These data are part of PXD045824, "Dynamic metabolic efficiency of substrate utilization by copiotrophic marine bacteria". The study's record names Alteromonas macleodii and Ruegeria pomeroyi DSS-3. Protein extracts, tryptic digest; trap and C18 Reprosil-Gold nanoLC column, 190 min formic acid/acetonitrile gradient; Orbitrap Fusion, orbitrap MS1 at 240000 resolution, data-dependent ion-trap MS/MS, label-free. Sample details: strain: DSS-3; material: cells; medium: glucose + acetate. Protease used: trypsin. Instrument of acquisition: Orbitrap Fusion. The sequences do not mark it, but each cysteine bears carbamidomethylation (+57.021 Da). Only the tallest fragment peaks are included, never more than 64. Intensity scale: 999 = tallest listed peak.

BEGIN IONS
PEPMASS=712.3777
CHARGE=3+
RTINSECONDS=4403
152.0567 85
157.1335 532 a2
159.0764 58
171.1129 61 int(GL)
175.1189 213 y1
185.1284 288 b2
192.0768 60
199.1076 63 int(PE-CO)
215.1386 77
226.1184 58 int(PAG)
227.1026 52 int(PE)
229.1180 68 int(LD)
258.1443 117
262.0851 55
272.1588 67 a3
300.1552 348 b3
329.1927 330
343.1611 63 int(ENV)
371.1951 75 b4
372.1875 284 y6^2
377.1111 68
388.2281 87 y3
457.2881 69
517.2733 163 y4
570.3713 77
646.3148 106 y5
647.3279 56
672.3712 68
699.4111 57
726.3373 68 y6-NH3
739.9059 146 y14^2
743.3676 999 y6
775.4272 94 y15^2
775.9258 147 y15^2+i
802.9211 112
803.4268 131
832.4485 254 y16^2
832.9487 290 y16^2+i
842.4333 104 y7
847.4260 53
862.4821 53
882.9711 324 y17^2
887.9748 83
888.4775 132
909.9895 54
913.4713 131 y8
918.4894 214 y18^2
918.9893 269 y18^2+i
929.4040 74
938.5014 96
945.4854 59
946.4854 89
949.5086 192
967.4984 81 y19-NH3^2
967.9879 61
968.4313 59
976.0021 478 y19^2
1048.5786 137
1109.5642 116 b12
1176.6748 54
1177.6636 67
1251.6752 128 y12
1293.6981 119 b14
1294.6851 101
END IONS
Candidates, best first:
1. ALDATNAARPAGLAVPEENVR	high
Mods: none
Molecular formula: C90H151N29O31
Theoretical neutral mass: 2134.1131 Da
Precursor mass error: -0.8 ppm
Share of listed intensity explained: 70%
Cleavages seen: 15 of 20
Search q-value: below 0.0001
Species: Ruegeria pomeroyi
Stretches of unproven order: A1-L2, A8-R9, P10-G12, N19-V20
Apparently also in the isolation window: SGLTGLADNQKVSYELKPGR/3 at m/z 711.71, with 258.1443 is b3, 329.1927 is y3, 457.2881 is y4, 570.3713 is y5, 699.4111 is y6, 862.4821 is y7, 949.5086 is y8, 1048.5786 is y9, 1176.6748 is y10